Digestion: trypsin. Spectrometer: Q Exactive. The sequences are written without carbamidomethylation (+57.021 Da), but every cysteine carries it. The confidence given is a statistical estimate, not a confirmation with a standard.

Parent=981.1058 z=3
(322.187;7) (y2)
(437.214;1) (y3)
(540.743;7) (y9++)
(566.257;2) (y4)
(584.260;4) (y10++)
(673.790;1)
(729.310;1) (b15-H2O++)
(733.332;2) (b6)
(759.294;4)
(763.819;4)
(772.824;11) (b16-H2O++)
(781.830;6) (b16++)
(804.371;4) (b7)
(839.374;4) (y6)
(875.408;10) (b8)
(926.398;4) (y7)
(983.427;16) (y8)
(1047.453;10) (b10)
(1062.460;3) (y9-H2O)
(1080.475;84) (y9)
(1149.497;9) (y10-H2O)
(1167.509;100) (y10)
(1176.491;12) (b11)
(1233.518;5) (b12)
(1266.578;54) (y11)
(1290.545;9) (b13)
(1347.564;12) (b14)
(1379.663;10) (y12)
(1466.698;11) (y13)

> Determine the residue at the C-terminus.
Arginine, i.e. R.

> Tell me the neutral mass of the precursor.
With 1.00728 as the proton mass, (m/z − 1.00728) × 3 = 2940.296 Da.

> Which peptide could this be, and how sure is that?
1) SFLM[+15.9949]HTAAGDEGGGQSLVSPGSCLEDFR - very likely

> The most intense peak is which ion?
The peak at m/z 1167.509 is assigned to y10, which represents the last 10 residues (SPGSCLEDFR), charge 1+.

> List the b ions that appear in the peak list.
b6, b7, b8, b10, b11, b12, b13, b14 and b16.

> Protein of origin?
Collagen alpha-2(IV) chain (COL4A2, P08572), residues 1624 to 1651.

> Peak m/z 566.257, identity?
The ion y4 accounts for m/z 566.257: the last 4 residues (EDFR), charge 1+.